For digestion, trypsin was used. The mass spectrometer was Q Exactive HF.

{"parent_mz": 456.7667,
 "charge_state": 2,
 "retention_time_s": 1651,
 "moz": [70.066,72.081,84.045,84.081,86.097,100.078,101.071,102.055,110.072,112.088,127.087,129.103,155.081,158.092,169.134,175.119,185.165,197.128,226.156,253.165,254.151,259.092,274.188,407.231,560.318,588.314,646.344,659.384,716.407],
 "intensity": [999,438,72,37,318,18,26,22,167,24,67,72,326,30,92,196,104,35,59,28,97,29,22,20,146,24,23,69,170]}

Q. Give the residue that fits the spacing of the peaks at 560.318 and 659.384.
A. A residue mass of 99.068, that of valine (V), matches the observed gap of 99.066.

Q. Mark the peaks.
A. 175.119 (y1) | 274.188 (y2) | 560.318 (y5) | 659.384 (y6) | 716.407 (y7) | 407.231 (y8(2+)) | 197.128 (b2) | 254.151 (b3) | 158.092 (y1-NH3) | 169.134 (a2) | 226.156 (a3) | 127.087 (internal PG-CO) | 155.081 (internal PG) | 70.066 (immonium P) | 72.081 (immonium V) | 84.045 (immonium Q-NH3) | 101.071 (immonium Q) | 112.088 (immonium R-NH3)

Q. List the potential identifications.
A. VPGVGTQVR
Conf.: near certain

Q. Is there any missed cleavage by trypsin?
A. There are none.

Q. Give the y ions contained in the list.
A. y1, y2, y5, y6, y7 and y8.

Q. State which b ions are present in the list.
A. b2 and b3.

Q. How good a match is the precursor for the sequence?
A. The m/z calculates to 456.7667, so the error is 0.0 ppm.